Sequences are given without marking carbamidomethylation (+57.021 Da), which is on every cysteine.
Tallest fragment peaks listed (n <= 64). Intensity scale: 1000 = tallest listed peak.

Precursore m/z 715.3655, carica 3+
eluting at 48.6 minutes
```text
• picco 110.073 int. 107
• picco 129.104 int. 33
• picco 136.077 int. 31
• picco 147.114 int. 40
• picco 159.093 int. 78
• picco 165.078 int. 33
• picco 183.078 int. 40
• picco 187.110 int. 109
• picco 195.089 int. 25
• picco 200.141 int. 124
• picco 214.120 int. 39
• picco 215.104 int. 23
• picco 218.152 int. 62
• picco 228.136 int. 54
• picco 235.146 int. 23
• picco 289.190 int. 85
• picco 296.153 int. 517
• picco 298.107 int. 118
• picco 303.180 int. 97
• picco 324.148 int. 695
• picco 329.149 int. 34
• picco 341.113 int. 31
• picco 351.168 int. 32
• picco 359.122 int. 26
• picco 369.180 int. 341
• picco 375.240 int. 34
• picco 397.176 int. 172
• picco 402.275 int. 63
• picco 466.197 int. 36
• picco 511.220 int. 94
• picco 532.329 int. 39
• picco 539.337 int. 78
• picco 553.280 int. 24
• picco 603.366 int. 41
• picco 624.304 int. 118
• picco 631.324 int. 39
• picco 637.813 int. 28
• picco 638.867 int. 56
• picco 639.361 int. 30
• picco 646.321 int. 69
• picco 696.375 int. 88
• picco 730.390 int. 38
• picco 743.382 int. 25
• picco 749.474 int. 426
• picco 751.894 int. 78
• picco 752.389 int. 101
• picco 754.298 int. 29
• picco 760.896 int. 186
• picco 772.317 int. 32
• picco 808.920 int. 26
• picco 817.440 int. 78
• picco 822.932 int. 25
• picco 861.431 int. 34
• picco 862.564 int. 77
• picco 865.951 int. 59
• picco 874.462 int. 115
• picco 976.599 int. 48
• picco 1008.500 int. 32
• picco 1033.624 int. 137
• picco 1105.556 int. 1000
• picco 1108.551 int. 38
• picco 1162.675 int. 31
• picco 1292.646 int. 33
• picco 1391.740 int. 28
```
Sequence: [-17.0265]-QADVNIEDNEGNLPLHLAAK
How sure: secure
Bonds covered: 16 of 19
Protein: Cyclin-dependent kinase 4 inhibitor C (CDKN2C, P42773)
Location: 93-112
Protein's organism: Homo sapiens
Ion assignments: 110.073 immonium H, 129.104 y1-H2O, 147.114 y1, 183.078 b2, 200.141 y2-H2O, 218.152 y2, 289.190 y3, 298.107 b3, 329.149 int(DVN), 341.113 int(EDN-H2O), 359.122 int(EDN), 369.180 a4, 375.240 y7(2+), 397.176 b4, 402.275 y4, 511.220 b5, 532.329 int(PLHLA), 539.337 y5, 603.366 int(PLHLAA), 624.304 b6, 696.375 y13(2+), 749.474 y7, 751.894 y14-H2O(2+), 752.389 y14-NH3(2+), 760.896 y14(2+), 808.920 y15-NH3(2+), 817.440 y15(2+), 862.564 y8, 865.951 y16-NH3(2+), 874.462 y16(2+), 976.599 y9, 1033.624 y10, 1162.675 y11, 1391.740 y13

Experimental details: The sample is from Homo sapiens. The fragments were produced by HCD.